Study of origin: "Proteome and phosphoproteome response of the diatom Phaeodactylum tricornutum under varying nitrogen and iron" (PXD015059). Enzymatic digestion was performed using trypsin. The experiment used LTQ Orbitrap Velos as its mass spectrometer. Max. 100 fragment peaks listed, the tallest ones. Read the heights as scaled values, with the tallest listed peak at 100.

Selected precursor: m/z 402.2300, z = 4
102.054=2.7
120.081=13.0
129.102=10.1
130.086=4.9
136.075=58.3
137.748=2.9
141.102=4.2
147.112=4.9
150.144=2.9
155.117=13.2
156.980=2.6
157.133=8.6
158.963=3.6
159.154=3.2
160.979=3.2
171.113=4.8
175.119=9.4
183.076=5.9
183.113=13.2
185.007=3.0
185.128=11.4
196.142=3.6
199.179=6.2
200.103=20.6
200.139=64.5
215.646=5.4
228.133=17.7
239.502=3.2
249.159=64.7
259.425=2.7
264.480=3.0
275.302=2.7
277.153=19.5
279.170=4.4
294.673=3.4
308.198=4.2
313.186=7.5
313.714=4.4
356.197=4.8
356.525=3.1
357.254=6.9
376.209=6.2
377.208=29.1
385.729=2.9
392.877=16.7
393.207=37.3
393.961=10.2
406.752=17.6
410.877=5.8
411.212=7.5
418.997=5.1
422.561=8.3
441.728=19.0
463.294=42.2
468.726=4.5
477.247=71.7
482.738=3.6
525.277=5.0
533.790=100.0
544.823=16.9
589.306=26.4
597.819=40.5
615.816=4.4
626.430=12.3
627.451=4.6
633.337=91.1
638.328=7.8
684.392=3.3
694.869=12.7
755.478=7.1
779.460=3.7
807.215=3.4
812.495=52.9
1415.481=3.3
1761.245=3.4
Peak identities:
102.054  imm E
157.133  internal IA-CO
175.119  y1
185.128  internal IA
200.103  internal AQ
200.139  a2
215.646  y3(2+)
228.133  b2
313.186  internal IAQ
356.197  y9(3+)
377.208  y6(2+)
422.561  y11(3+)
441.728  y7(2+)
477.247  y8(2+)
525.277  y9-NH3(2+)
533.790  y9(2+)
589.306  y10-NH3(2+)
597.819  y10(2+)
633.337  y11(2+)
638.328  b12(2+)
Candidate sequences:
  NLIAQIAEHGEVRR	0.90
Calculated monoisotopic mass: 1604.8747 Da
Explained intensity: 49%
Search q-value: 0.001
Neutral mass: 1604.891 Da